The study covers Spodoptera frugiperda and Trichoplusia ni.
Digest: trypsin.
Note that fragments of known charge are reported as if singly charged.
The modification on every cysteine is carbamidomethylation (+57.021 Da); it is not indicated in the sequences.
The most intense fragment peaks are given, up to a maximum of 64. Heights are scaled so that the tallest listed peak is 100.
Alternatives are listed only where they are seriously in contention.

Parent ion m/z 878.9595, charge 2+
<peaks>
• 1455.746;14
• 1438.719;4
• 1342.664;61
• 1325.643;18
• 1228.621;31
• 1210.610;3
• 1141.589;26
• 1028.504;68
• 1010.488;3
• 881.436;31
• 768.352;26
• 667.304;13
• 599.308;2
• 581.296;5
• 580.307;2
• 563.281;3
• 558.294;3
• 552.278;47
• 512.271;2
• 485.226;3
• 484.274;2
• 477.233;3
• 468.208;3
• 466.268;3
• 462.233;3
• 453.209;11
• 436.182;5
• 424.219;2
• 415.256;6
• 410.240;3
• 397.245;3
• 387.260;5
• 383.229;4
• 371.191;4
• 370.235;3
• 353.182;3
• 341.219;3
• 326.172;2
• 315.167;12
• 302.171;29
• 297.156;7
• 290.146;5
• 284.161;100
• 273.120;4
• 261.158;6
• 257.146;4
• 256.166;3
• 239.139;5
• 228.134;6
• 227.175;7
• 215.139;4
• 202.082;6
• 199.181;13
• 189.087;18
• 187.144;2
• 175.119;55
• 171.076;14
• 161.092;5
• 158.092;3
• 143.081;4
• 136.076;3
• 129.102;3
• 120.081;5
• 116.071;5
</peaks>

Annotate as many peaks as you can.
175.119 = y1, 290.146 = y2, 453.209 = y3, 552.278 = y4, 667.304 = y5, 768.352 = y6, 881.436 = y7, 1028.504 = y8, 1141.589 = y9, 1228.621 = y10, 1342.664 = y11, 1455.746 = y12, 189.087 = b2, 302.171 = b3, 415.256 = b4, 158.092 = y1-NH3, 273.120 = y2-NH3, 436.182 = y3-NH3, 1010.488 = y8-H2O, 1210.610 = y10-H2O, 1325.643 = y11-NH3, 1438.719 = y12-NH3, 171.076 = b2-H2O, 284.161 = b3-H2O, 397.245 = b4-H2O, 512.271 = b5-NH3, 599.308 = b6-NH3, 161.092 = a2, 387.260 = a4, 187.144 = internal TL-CO, 199.181 = internal LI-CO, 202.082 = internal NS, 215.139 = internal TL, 227.175 = internal LI, 228.134 = internal IN, 261.158 = internal LF, 297.156 = internal INS-H2O, 315.167 = internal INS, 341.219 = internal LIN, 462.233 = internal NSLF, 477.233 = internal FLTD, 120.081 = immonium F, 136.076 = immonium Y

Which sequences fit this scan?
STLINSLFLTDVYDR (almost certain, 99%)

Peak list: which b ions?
b2, b3 and b4.

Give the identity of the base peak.
The signal at m/z 284.161 is annotated b3-H2O: the first 3 residues (STL), charge 1+ after loss of water.

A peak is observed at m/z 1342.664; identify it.
The signal at m/z 1342.664 is annotated y11: the last 11 residues (NSLFLTDVYDR), charge 1+.